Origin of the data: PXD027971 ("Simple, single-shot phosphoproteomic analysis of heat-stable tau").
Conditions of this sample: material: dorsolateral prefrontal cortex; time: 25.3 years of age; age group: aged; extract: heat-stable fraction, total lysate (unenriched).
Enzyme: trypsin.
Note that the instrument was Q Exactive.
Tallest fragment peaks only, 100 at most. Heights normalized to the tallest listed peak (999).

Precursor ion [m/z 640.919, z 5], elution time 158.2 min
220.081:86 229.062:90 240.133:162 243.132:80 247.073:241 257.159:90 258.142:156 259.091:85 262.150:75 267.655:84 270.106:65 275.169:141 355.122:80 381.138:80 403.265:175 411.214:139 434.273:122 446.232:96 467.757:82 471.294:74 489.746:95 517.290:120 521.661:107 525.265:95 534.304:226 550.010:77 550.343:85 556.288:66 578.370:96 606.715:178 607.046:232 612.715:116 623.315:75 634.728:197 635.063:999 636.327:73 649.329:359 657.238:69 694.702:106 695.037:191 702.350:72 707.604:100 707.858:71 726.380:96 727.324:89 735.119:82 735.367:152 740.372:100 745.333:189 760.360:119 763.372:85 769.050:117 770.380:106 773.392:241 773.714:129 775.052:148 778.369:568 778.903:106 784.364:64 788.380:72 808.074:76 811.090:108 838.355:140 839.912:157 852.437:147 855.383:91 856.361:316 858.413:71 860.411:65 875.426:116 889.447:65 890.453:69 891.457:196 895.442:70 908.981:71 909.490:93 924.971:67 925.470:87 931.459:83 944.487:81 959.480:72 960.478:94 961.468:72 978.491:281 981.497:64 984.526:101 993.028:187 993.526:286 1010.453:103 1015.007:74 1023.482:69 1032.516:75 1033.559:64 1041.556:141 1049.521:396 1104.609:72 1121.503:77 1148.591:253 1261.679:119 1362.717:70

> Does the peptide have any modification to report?
Modifications to report: none.

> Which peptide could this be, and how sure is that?
DMQGTEEEKAPPALFGHTLVASLEDMKQK
P(correct): 99%

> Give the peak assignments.
- b2-H2O, 229.062
- b2, 247.073
- y2-H2O, 257.159
- y2-NH3, 258.142
- y4^2+, 267.655
- y2, 275.169
- y3, 403.265
- y7^2+, 446.232
- y8^2+, 489.746
- y9^2+, 525.265
- y4, 534.304
- y5, 649.329
- y19^3+, 694.702
- y19^3+ isotope, 695.037
- y6-H2O, 760.360
- y6, 778.369
- y14^2+, 778.903
- y15^2+, 852.437
- y7, 891.457
- y16^2+, 908.981
- y16^2+ isotope, 909.490
- y17^2+, 944.487
- y8-H2O, 960.478
- y8-NH3, 961.468
- y8, 978.491
- y18^2+, 993.028
- y18^2+ isotope, 993.526
- y19^2+, 1041.556
- y9, 1049.521
- y10, 1148.591
- y11, 1261.679
- y12, 1362.717

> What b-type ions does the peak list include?
b2.

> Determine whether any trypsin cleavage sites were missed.
Yes, 2; the enzyme did not cut after K9 and K27.